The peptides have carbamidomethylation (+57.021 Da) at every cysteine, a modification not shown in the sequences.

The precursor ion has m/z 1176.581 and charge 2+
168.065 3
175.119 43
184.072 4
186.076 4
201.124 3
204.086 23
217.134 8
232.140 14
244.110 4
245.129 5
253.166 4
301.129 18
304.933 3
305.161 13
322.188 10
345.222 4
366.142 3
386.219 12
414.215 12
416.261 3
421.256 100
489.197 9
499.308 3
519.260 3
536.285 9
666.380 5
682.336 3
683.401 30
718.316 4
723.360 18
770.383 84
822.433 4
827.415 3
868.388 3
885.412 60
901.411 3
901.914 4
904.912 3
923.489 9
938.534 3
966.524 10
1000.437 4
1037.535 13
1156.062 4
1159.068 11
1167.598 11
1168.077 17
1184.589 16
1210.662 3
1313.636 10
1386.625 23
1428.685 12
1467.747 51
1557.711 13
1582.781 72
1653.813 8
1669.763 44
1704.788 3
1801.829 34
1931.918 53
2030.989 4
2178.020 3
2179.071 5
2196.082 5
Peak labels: 175.119 [y1], 217.134 [internal-PF-CO], 244.110 [b2], 245.129 [internal-PF], 301.129 [b3], 305.161 [y2-NH3], 322.188 [y2], 386.219 [a4], 414.215 [b4], 421.256 [y3], 519.260 [y4-NH3], 536.285 [y4], 666.380 [b6-NH3], 683.401 [b6], 770.383 [y6], 827.415 [b15 2+], 868.388 [y7-NH3], 885.412 [y7], 904.912 [y15-NH3 2+], 938.534 [a8], 966.524 [b8], 1000.437 [y8], 1167.598 [precursor-H2O 2+], 1168.077 [precursor-NH3 2+], 1210.662 [b10], 1386.625 [y12], 1467.747 [b13], 1582.781 [b14], 1653.813 [b15], 1669.763 [y14], 1931.918 [b17], 2030.989 [b18], 2178.020 [b19]
Peptide matches: {"GWGIIRPWPFAADDAYDVFR": "99%"}
Calculated monoisotopic mass: 2351.1487 Da; Share of listed intensity explained: 75%; Taxon: Dreissena polymorpha

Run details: The sample material stems from Dreissena polymorpha. Hemolymph centrifuged into hemocytes (Tri-reagent extraction) and plasma (acetone precipitation); short SDS-PAGE migration, single band, trypsin digestion; nanoLC C18 90 min gradient, Q Exactive HF data-dependent Top20, spectral counting. Proteolysis was carried out with trypsin. What were the spectra measured on? Q Exactive HF.